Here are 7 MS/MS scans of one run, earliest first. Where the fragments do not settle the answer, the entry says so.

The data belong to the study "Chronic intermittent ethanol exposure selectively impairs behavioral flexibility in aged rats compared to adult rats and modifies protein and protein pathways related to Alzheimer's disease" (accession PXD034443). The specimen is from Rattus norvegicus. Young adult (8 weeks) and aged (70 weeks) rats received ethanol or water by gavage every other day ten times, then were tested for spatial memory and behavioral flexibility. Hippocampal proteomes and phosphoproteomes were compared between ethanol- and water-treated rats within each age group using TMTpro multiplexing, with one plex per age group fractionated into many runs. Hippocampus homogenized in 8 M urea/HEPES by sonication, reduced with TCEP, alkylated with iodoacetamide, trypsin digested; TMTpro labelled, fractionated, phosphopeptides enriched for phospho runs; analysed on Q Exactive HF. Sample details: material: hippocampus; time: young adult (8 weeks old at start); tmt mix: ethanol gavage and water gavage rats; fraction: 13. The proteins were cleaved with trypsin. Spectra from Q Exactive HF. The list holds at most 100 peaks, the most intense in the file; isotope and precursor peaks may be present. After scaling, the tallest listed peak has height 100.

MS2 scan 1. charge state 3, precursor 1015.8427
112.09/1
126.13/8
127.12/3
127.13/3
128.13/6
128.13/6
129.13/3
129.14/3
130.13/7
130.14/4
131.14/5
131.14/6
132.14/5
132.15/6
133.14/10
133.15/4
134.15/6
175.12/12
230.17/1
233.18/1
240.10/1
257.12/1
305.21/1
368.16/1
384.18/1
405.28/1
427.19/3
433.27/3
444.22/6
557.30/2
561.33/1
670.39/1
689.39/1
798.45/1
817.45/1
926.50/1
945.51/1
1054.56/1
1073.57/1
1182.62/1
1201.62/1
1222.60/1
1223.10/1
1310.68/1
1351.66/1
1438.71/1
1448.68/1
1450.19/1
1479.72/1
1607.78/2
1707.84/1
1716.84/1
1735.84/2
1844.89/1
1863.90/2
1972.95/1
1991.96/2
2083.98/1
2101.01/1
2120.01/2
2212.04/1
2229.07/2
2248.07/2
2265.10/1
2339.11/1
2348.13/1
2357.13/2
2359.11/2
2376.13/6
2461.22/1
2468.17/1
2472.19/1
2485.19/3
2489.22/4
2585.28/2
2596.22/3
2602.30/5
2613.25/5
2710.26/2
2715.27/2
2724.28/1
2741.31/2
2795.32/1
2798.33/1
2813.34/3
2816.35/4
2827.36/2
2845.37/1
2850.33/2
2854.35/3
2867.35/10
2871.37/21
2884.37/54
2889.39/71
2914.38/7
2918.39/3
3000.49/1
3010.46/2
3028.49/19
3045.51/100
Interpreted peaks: none made
Interpretation: no confident match

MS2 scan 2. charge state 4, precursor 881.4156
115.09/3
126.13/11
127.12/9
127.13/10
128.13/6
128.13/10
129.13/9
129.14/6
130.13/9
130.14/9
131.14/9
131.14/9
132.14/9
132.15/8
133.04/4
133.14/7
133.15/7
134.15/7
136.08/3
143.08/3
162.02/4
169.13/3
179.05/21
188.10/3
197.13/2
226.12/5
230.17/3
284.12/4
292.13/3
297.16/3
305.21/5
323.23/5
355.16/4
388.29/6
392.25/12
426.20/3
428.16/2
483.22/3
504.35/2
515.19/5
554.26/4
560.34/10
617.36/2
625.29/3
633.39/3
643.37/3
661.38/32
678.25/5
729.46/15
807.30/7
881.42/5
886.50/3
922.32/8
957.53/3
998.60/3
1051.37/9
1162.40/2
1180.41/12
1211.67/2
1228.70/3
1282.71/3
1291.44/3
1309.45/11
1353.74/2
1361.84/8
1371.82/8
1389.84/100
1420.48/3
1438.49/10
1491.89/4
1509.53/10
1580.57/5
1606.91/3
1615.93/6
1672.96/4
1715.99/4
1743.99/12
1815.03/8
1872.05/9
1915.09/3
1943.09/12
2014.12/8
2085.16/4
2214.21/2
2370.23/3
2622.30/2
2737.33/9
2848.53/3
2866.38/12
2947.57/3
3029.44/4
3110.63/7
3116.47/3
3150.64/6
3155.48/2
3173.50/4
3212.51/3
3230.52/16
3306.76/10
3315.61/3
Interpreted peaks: none made
Interpretation: none found

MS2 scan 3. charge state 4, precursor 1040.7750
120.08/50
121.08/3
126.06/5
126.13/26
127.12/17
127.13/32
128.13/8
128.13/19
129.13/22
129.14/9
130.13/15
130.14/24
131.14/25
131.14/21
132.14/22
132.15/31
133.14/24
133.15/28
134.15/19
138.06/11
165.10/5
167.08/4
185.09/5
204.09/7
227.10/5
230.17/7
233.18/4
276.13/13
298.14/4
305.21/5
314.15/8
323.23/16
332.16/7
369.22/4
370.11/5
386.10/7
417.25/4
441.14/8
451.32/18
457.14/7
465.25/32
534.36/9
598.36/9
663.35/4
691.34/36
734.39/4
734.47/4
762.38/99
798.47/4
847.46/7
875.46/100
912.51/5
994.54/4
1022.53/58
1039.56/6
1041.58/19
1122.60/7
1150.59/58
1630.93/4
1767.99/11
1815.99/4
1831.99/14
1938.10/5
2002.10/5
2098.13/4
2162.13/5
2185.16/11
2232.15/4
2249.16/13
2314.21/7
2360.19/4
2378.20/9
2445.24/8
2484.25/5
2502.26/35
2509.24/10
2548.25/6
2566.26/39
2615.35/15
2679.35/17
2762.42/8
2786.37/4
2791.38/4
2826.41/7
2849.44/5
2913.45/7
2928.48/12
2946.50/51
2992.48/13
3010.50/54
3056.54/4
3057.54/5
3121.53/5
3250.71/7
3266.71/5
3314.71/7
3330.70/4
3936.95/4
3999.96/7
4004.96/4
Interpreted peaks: y1 +K(tmtpro) = 451.32, y2 +M(ox) = 598.36, y4 +SI = 798.47, y5 +N = 912.51, y2-CH4SO = 534.36, y4-CH4SO = 734.47, b4-H2O = 847.46, imm. F = 120.08, tag ion = 305.21, reporter = 126.13, reporter = 127.12, reporter = 127.13, reporter = 128.13, reporter = 128.13, reporter = 129.13, reporter = 129.14, reporter = 130.13, reporter = 130.14, reporter = 131.14, reporter = 131.14, reporter = 132.14, reporter = 132.15, reporter = 133.14, reporter = 133.15, reporter = 134.15, imm. F+i = 121.08
Interpretation: (tmtpro)-FRC(cam)PEALFQPSFLGMESC(cam)GIHETTFNSIM(ox)K(tmtpro) at M+1 [60%]

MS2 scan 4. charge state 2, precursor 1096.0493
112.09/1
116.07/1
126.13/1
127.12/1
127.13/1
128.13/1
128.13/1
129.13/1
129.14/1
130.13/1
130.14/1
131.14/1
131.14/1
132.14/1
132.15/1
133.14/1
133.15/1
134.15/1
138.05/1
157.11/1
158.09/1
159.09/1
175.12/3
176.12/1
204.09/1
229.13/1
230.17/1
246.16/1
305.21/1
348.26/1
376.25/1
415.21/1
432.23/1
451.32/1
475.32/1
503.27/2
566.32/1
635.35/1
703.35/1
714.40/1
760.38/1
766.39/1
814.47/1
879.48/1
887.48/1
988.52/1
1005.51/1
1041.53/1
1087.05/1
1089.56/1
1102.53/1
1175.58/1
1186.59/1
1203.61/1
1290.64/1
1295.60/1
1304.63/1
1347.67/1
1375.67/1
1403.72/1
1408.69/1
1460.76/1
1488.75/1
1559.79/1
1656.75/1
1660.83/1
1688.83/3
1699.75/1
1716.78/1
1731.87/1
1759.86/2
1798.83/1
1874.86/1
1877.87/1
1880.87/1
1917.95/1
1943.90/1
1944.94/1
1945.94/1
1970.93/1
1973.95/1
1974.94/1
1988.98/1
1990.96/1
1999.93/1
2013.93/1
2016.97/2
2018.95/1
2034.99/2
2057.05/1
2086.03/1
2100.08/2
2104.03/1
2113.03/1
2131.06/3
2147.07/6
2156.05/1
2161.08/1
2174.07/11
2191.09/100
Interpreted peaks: y1 +R = 175.12, y2 +A = 246.16, y3 +W = 432.23, y4 +A = 503.27, y15 = 1716.78, b1 +(tmtpro)-A = 376.25, b2 +V = 475.32, b3 +C(cam) = 635.35, b4 +M = 766.39, b5 +L = 879.48, b13 = 1688.83, b14 +A = 1759.86, b15 +W = 1945.94, b16 +A = 2016.97, y1-H2O = 157.11, y1-NH3 = 158.09, y2-NH3 = 229.13, y3-NH3 = 415.21, y12-NH3 = 1295.60, y13-NH3 = 1408.69, y15-NH3 = 1699.75, y16-NH3 = 1798.83, a1 = 348.26, a13 = 1660.83, a14 = 1731.87, a15 = 1917.95, a16 = 1988.98, precursor-H2O(2+) = 1087.05, precursor = 2191.09, imm. R-NH3 = 112.09, imm. W = 159.09, tag ion = 305.21, reporter = 126.13, reporter = 127.12, reporter = 127.13, reporter = 128.13, reporter = 128.13, reporter = 129.13, reporter = 129.14, reporter = 130.13, reporter = 130.14, reporter = 131.14, reporter = 131.14, reporter = 132.14, reporter = 132.15, reporter = 133.14, reporter = 133.15, reporter = 134.15, y1+i = 176.12
Interpretation: (tmtpro)-AVC(cam)MLSNTTAIAEAWAR plus a sodium ion in place of a proton (+21.982 Da), site not determined [40%]

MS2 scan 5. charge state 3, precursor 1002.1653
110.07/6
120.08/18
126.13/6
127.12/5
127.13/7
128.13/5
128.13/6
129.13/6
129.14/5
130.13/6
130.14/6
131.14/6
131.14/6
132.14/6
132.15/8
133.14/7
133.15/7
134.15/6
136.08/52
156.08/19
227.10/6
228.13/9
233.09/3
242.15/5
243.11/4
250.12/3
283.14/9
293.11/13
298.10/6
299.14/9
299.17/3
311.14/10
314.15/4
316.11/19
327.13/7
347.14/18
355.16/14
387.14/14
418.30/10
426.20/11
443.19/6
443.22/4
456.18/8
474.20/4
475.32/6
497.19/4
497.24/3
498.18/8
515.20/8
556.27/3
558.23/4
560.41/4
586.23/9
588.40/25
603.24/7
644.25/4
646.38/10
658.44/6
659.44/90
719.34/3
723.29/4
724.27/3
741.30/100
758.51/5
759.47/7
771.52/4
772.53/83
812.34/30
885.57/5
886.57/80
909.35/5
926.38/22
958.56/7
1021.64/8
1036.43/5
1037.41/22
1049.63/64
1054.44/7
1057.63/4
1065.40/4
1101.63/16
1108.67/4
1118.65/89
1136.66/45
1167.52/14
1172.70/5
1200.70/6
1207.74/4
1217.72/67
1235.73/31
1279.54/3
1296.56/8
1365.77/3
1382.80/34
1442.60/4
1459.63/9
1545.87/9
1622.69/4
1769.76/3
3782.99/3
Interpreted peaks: y1 +H = 156.08, y2 +C(cam) = 316.11, y3 +A = 387.14, y4 +Q = 515.20, y5 +E = 644.25, y6 +P = 741.30, y7 +A = 812.34, y8 +N = 926.38, y9 +Q = 1054.44, y10 +I = 1167.52, y11 +E = 1296.56, y12 +Y = 1459.63, y13 +Y = 1622.69, y14 +F = 1769.76, b1 +(tmtpro)-L = 418.30, b2 +G = 475.32, b3 +L = 588.40, b4 +A = 659.44, b5 +L = 772.53, b6 +N = 886.57, b7 +Y = 1049.63, b8 +S = 1136.66, b9 +V = 1235.73, b10 +F = 1382.80, b11 +Y = 1545.87, y2-H2O = 298.10, y4-H2O = 497.19, y4-NH3 = 498.18, y6-H2O = 723.29, y6-NH3 = 724.27, y8-NH3 = 909.35, y9-H2O = 1036.43, y9-NH3 = 1037.41, y11-NH3 = 1279.54, y12-NH3 = 1442.60, b8-H2O = 1118.65, b9-H2O = 1217.72, b10-NH3 = 1365.77, a3 = 560.41, a7 = 1021.64, a8 = 1108.67, a9 = 1207.74, PE internal = 227.10, LN internal = 228.13, IQ internal = 242.15, QN internal = 243.11, FY-CO internal = 283.14, YE internal = 293.11, YY-CO internal = 299.14, ALN internal = 299.17, FY internal = 311.14, QNA internal = 314.15, YY internal = 327.13, PEQ internal = 355.16, APEQ internal = 426.20, YYE internal = 456.18, FYY internal = 474.20, YSVF internal = 497.24, PEQAC(cam) internal = 586.23, FYYE internal = 603.24, imm. H = 110.07, imm. F = 120.08, imm. Y = 136.08, reporter = 126.13, reporter = 127.12, reporter = 127.13, reporter = 128.13, reporter = 128.13, reporter = 129.13, reporter = 129.14, reporter = 130.13, reporter = 130.14, reporter = 131.14, reporter = 131.14, reporter = 132.14, reporter = 132.15, reporter = 133.14, reporter = 133.15, reporter = 134.15
Interpretation: (tmtpro)-LGLALNYSVFYYEIQNAPEQAC(cam)H [99%]
Intensity explained: 91%
Cleavage: one end was not made by the enzyme
Order not fixed by the main ion series: none

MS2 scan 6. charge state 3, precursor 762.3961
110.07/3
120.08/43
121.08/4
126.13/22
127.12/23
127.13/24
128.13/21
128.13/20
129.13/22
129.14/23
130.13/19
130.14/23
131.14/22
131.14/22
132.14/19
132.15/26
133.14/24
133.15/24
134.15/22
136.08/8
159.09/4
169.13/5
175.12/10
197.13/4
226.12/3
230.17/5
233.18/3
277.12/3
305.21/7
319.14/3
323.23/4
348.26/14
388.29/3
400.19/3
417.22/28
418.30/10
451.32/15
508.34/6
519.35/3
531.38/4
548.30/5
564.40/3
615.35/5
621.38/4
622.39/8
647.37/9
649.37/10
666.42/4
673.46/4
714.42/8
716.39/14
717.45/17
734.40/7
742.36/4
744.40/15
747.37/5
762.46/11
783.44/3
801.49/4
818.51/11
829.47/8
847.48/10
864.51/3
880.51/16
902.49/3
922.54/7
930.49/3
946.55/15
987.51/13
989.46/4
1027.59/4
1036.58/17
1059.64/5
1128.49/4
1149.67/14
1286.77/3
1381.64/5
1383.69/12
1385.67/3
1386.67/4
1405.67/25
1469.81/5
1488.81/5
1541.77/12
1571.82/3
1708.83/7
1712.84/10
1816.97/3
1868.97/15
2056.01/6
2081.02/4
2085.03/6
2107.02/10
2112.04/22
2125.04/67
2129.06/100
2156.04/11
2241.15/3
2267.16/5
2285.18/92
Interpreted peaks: y1 +R = 175.12, y3 +QN = 417.22, y6 +VLD = 744.40, y11 = 1383.69, b1 +(tmtpro)-L = 418.30, b2 +T = 519.35, b3 +F = 666.42, b5 +VD(na) = 902.49, b10 = 1541.77, b13 +VLD = 1868.97, y3-NH3 = 400.19, precursor = 2285.18, imm. F = 120.08, imm. Y = 136.08, tag ion = 305.21, reporter = 126.13, reporter = 127.12, reporter = 127.13, reporter = 128.13, reporter = 128.13, reporter = 129.13, reporter = 129.14, reporter = 130.13, reporter = 130.14, reporter = 131.14, reporter = 131.14, reporter = 132.14, reporter = 132.15, reporter = 133.14, reporter = 133.15, reporter = 134.15, imm. F+i = 121.08
Interpretation: (tmtpro)-LTFVDFLTYDVLDQNR with a sodium ion in place of a proton (+21.982 Da) (unlocalised) [90%]

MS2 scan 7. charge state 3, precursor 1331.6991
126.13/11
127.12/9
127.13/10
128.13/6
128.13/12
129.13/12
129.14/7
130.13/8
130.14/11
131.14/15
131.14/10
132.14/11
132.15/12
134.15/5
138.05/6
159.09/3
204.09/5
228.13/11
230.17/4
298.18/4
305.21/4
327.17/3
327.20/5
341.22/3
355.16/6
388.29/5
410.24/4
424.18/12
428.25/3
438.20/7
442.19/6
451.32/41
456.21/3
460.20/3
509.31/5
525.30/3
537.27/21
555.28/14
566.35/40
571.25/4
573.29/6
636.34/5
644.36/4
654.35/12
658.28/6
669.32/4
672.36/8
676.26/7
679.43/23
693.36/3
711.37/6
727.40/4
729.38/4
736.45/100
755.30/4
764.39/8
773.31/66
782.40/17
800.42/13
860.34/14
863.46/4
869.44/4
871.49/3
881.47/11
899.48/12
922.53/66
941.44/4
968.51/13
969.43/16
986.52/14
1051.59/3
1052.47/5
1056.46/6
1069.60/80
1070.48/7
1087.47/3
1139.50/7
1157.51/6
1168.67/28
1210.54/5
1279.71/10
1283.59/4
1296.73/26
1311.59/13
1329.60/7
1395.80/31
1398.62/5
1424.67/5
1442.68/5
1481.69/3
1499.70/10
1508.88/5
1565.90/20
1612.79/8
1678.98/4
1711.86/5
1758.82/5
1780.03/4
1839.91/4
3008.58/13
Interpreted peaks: y1 +K(tmtpro) = 451.32, y2 +D = 566.35, y3 +L = 679.43, y4 +G = 736.45, y5 +W = 922.53, y6 +F = 1069.60, y7 +V = 1168.67, y8 +Q = 1296.73, y9 +V = 1395.80, y10 +I = 1508.88, y11 +G = 1565.90, y12 +L = 1678.98, y13 +T = 1780.03, b5 = 460.20, b6 +I = 573.29, b7 +V = 672.36, b8 +G = 729.38, b9 +A = 800.42, b10 +V = 899.48, b11 +S = 986.52, b19 = 1758.82, y6-H2O = 1051.59, y8-NH3 = 1279.71, b4-H2O = 355.16, b5-H2O = 442.19, b6-H2O = 555.28, b7-H2O = 654.35, b8-H2O = 711.37, b9-H2O = 782.40, b10-H2O = 881.47, b11-H2O = 968.51, a7 = 644.36, a10 = 871.49, VQ internal = 228.13, PVT internal = 298.18, VQV internal = 327.20, IVQ internal = 341.22, PPGGD internal = 424.18, PPGGDF internal = 571.25, imm. W = 159.09, tag ion = 305.21, reporter = 126.13, reporter = 127.12, reporter = 127.13, reporter = 128.13, reporter = 128.13, reporter = 129.13, reporter = 129.14, reporter = 130.13, reporter = 130.14, reporter = 131.14, reporter = 131.14, reporter = 132.14, reporter = 132.15, reporter = 134.15
Interpretation: EGSVSIVGAVSPPGGDFSDPVTSATLGIVQVFWGLDK(tmtpro) [99%]
Intensity explained: 71%
Order not fixed by the main ion series: E1-S5, P12-D19, P20-A24